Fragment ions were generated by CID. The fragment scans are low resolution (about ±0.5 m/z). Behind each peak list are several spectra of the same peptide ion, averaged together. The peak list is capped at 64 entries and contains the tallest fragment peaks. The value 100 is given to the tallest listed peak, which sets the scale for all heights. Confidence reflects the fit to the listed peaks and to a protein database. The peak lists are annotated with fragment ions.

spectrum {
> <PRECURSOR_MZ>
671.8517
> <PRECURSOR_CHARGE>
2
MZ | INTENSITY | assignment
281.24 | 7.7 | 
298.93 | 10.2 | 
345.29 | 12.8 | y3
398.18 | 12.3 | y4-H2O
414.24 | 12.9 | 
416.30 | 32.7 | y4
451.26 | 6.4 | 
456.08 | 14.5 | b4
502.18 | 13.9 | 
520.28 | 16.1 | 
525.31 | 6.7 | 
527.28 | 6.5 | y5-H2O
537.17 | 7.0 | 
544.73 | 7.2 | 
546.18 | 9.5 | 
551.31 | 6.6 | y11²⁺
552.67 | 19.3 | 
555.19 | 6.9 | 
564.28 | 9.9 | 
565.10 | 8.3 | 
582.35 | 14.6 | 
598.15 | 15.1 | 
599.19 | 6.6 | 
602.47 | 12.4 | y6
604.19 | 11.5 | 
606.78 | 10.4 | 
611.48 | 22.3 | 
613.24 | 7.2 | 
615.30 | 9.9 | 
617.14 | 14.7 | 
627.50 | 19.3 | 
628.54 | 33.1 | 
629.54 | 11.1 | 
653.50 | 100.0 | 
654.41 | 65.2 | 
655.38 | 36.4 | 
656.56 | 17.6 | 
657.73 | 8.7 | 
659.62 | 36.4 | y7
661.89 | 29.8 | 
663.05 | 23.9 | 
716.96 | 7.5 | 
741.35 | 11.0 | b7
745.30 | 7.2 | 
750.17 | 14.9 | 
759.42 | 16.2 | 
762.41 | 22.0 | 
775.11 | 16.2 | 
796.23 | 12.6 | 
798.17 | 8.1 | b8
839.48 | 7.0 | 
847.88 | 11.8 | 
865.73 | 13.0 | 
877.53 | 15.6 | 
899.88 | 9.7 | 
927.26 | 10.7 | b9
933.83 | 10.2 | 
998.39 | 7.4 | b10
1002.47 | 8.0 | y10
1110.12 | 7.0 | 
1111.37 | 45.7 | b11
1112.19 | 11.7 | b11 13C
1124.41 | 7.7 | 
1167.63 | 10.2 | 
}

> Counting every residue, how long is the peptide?
13 residues in total.

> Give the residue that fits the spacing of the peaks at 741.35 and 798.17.
Spacing 56.82 -> glycine (G), residue mass 57.02.

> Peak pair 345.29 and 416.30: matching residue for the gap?
Observed 71.01, residue mass 71.04, matched to alanine (A).

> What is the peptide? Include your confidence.
1. (+28.03)-VNVDEVGGEALGR, probability 99%

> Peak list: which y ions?
y3, y4, y6, y7, y10 and y11.

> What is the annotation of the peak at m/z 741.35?
That peak, m/z 741.35, is b7: the first 7 residues (VNVDEVG), charge 1+.

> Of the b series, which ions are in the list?
b4, b7, b8, b9, b10 and b11.